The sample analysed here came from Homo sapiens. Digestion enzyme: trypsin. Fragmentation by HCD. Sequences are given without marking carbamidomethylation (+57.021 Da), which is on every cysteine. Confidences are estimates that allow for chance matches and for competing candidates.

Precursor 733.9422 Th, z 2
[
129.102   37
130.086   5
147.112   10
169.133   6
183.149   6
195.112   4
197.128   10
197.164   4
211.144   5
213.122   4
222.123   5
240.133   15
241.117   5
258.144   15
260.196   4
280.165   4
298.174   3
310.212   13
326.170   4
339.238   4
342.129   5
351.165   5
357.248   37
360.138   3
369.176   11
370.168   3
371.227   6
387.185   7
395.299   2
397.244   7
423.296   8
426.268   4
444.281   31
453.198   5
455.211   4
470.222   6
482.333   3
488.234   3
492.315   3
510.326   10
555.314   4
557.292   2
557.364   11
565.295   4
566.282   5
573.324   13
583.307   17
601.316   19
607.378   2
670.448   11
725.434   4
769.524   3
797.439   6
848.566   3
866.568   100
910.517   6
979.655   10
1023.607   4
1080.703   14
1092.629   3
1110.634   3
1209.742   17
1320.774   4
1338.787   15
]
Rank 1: KEETIPVIISPLK
Estimated confidence: near certain, 99%
Formula: C68H119N15O20
Monoisotopic mass: 1465.8756 Da
Protein: Interleukin-1 receptor type 2 (IL1R2, P27930)
Location: 232-244
Species: Homo sapiens
Measured neutral mass: 1465.870 Da
Fragment matches:
mz,ion
147.112,y1
260.196,y2
357.248,y3
444.281,y4
557.364,y5
670.448,y6
769.524,y7
866.568,y8
979.655,y9
1080.703,y10
1209.742,y11
1338.787,y12
258.144,b2
387.185,b3
488.234,b4
601.316,b5
797.439,b7
910.517,b8
1023.607,b9
1110.634,b10
1320.774,b12
129.102,y1-H2O
130.086,y1-NH3
339.238,y3-H2O
426.268,y4-H2O
848.566,y8-H2O
240.133,b2-H2O
241.117,b2-NH3
369.176,b3-H2O
470.222,b4-H2O
583.307,b5-H2O
1092.629,b10-H2O
573.324,a5
725.434,prec-NH3++
169.133,internal PV-CO
183.149,internal IP-CO
197.128,internal PV
211.144,internal IP
280.165,internal ISP-H2O
298.174,internal ISP
310.212,internal IPV
342.129,internal EET-H2O
360.138,internal EET
423.296,internal IPVI
510.326,internal PVIIS
607.378,internal PVIISP